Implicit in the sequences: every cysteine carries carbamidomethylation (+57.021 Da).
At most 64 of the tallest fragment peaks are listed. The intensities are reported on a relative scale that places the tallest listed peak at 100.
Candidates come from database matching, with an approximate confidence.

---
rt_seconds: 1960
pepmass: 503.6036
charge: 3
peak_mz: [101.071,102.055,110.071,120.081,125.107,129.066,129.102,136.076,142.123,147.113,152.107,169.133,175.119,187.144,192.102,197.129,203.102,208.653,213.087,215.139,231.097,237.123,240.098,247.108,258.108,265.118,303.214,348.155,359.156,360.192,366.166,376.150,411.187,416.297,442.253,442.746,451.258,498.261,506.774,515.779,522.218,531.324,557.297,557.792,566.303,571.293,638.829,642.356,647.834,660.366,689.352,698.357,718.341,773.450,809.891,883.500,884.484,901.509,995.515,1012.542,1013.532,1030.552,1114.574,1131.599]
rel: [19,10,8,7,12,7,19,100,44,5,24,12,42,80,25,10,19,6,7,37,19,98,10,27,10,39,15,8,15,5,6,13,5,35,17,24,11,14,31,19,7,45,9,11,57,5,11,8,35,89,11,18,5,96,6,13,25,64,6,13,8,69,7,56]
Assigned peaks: y1 +R at 175.119, y2 +K at 303.214, y3 +L at 416.297, y3^2+ at 208.653, y4 +D at 531.324, y5 +E at 660.366, y6 +L at 773.450, y7 +Q at 901.509, y7^2+ at 451.258, y8 +Q(+0.98) at 1030.552, y8^2+ at 515.779, y9 +T at 1131.599, y9^2+ at 566.303, y10^2+ +Y at 647.834, y11^2+ +T at 698.357, b2 +LT at 215.139, y5-H2O at 642.356, y7-H2O at 883.500, y7-NH3 at 884.484, y7-H2O^2+ at 442.253, y7-NH3^2+ at 442.746, y8-H2O at 1012.542, y8-NH3 at 1013.532, y8-H2O^2+ at 506.774, y9-NH3 at 1114.574, y9-H2O^2+ at 557.297, y9-NH3^2+ at 557.792, y10-H2O^2+ at 638.829, y11-H2O^2+ at 689.352, b2-H2O at 197.129, b3-H2O at 360.192, b6-H2O at 718.341, a2 at 187.144, internal TQ(+0.98)-CO at 203.102, internal TQ(+0.98)-H2O at 213.087, internal TQ(+0.98) at 231.097, internal TY-CO at 237.123, internal TY-H2O at 247.108, internal Q(+0.98)Q at 258.108, internal TY at 265.118, internal TYT-H2O at 348.155, internal TQ(+0.98)Q at 359.156, internal TYT at 366.166, internal YTQ(+0.98)Q at 522.218, immonium Q at 101.071, immonium E at 102.055, immonium Y at 136.076
Candidate sequences:
#1 LTYTQ(+0.98)QLEDLKR [firm, 99%]
Chemical formula: C66H109N17O23
Monoisotopic mass: 1507.7882 Da
Mass error: +0.5 ppm
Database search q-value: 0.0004
Source protein: Myosin-7 (MYH7, P12883)
Protein positions: 1306-1317
Species: Homo sapiens
Precursor neutral mass: 1507.789 Da
Residues the ladder does not order: none

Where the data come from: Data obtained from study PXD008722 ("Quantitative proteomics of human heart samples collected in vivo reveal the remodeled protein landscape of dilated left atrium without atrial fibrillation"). The sample derives from Homo sapiens. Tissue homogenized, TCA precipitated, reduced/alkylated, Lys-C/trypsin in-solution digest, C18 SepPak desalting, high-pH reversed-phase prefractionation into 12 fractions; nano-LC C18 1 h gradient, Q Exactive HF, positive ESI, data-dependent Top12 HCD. The sample: material: right atrium biopsy; clinical group: mitral valve regurgitation; fraction: 7. The proteins had been digested by trypsin. Fragmentation mode: HCD.